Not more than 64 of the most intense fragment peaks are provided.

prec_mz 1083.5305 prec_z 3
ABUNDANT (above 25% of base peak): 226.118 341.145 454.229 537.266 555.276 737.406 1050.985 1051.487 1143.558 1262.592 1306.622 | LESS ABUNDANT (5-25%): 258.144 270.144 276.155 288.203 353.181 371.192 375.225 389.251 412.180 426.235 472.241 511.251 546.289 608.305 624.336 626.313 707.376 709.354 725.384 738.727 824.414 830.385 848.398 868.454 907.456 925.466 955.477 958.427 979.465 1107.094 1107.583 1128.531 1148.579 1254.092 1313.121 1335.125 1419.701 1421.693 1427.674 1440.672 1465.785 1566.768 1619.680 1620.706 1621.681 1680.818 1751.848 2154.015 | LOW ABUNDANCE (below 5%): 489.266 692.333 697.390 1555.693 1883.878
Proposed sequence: VAPQDLTPTATPSSMANFLYSTSMPNHTIR
Certainty: 99%
Formula: C141H222N38O46S2; Calculated monoisotopic mass: 3247.5642 Da; Precursor mass error: +1.7 ppm; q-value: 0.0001; Measured neutral mass: 3247.570 Da; Order not fixed by the main ion series: V1-D5, P8-T11, P12-M15, S21-T22, P25-H27, I29-R30
Annotated peaks: 226.12 int PQ, 270.14 int PTA, 288.20 y2, 341.15 int PQD, 371.19 int TPTA, 389.25 y3, 412.18 int APQD, 454.23 int PQDL, 511.25 b5, 555.28 int PQDLT, 624.34 b6, 697.39 a7, 707.38 b7-H2O, 725.38 b7, 737.41 y6, 868.45 y7, 955.48 y8, 1143.56 y10, 1254.09 y23-NH3++, 1262.59 y23++, 1306.62 y11, 1313.12 y24++, 1419.70 y12, 1566.77 y13, 1680.82 y14, 1751.85 y15, 2154.02 y19

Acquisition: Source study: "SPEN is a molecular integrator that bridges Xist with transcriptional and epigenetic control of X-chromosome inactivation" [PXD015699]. Sample origin: Mus musculus. Proteolysis was carried out with trypsin. Acquisition details: instrument Q Exactive HF-X, fragmentation HCD.